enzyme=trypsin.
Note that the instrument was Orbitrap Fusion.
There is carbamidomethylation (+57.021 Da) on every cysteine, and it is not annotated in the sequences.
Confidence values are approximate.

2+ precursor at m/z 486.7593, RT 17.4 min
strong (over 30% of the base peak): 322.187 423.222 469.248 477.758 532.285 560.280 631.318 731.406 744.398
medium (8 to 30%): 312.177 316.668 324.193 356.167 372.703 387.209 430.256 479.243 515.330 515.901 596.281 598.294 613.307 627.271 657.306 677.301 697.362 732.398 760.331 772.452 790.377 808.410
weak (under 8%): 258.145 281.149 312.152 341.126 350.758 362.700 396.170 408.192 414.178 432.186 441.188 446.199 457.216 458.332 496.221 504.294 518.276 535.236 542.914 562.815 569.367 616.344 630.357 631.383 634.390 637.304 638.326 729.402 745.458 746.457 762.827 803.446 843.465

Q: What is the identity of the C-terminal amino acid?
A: The residue is lysine (K).

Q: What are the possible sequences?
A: EVLAHFEK (99%)

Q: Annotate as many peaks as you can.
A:
258.145 y2-H2O
322.187 internal LAH
324.193 b3-H2O
356.167 internal AHF
372.703 y6²⁺
423.222 y3
477.758 precursor-H2O²⁺
532.285 b5-H2O
560.280 y4
613.307 y5-H2O
631.318 y5
697.362 b6
744.398 y6
843.465 y7

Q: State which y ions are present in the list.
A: y3, y4, y5, y6 and y7.